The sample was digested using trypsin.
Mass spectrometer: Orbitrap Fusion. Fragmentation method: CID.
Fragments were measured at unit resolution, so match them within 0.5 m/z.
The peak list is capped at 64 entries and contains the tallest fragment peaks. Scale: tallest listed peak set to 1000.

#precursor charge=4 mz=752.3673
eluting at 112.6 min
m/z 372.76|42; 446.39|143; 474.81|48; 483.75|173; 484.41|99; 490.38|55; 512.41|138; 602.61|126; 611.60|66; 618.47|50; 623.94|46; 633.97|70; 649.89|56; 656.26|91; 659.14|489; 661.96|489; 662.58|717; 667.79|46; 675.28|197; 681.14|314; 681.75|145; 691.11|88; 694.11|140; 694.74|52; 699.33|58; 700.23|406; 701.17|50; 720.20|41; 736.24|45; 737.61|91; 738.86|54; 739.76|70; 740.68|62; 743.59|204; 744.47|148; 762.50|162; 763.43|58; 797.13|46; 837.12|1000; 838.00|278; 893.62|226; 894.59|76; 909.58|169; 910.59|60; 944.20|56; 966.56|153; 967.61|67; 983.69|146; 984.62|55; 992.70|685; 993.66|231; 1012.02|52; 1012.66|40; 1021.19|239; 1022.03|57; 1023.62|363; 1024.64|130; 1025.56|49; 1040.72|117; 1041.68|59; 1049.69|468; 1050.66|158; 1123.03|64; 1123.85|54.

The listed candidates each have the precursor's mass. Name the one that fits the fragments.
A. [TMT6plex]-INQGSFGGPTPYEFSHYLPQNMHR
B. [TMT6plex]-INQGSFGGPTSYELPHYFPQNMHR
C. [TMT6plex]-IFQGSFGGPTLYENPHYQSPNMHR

C = [TMT6plex]-IFQGSFGGPTLYENPHYQSPNMHR. Ion matches (b and y): 1 for A, 2 for B and 20 for C.

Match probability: 99%
Explained peaks:
| m/z | ion |
|---|---|
| 490.38 | b2 |
| 512.41 | b8²⁺ |
| 618.47 | b3 |
| 633.97 | y10²⁺ |
| 661.96 | y16³⁺ |
| 681.14 | y17³⁺ |
| 691.11 | y11²⁺ |
| 700.23 | y18³⁺ |
| 762.50 | b5 |
| 763.43 | b5 M+1 |
| 837.12 | y13²⁺ |
| 893.62 | y14²⁺ |
| 909.58 | b6 |
| 944.20 | y15²⁺ |
| 966.56 | b7 |
| 967.61 | b7 M+1 |
| 983.69 | y16-H2O²⁺ |
| 992.70 | y16²⁺ |
| 1012.02 | y17-H2O²⁺ |
| 1021.19 | y17²⁺ |
| 1023.62 | b8 |
| 1024.64 | b8 M+1 |
| 1040.72 | y18-H2O²⁺ |
| 1049.69 | y18²⁺ |
| 1123.03 | y19²⁺ |